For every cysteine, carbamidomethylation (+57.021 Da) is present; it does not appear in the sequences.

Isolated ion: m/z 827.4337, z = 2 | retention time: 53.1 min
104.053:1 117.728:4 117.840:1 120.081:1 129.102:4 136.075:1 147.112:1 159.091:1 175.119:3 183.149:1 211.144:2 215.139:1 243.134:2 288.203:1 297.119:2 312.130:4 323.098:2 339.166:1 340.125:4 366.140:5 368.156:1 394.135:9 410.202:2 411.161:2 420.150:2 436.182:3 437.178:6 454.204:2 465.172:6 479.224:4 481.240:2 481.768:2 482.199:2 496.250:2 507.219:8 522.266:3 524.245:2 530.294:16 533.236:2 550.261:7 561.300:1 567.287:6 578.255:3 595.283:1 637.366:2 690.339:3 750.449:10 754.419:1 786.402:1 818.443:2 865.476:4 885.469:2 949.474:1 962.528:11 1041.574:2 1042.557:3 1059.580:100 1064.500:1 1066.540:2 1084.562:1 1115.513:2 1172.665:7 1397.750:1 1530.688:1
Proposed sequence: AANN[Ammonia-loss]GALPPDLSYIVR
Reliability: uncertain, 50%
Runners-up: AAN[Ammonia-loss]NGALPPDLSYIVR [outside chance, 20%]
Ions assigned (first sequence): 136.075 is imm(Y), 175.119 is y1, 183.149 is internal LP-CO, 211.144 is internal LP, 339.166 is internal N[Ammonia-loss]GAL, 340.125 is internal ANN[Ammonia-loss]G, 394.135 is b5-NH3, 411.161 is b5, 454.204 is a6, 465.172 is b6-NH3, 481.768 is y8^2+, 482.199 is b6, 530.294 is y9^2+, 567.287 is a7, 578.255 is b7-NH3, 595.283 is b7, 637.366 is y5, 750.449 is y6, 865.476 is y7, 962.528 is y8, 1041.574 is y9-H2O, 1042.557 is y9-NH3, 1059.580 is y9, 1172.665 is y10, 1397.750 is y13

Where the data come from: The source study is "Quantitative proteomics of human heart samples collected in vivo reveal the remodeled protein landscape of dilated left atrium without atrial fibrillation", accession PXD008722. This sample is of Homo sapiens origin. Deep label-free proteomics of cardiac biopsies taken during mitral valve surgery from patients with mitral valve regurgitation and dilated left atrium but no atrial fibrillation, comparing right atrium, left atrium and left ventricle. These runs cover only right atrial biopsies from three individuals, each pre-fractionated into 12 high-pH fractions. Recorded for this sample: material: right atrium biopsy; clinical group: mitral valve regurgitation; fraction: 12. Protease: trypsin. Recorded with HCD fragmentation (instrument: Q Exactive).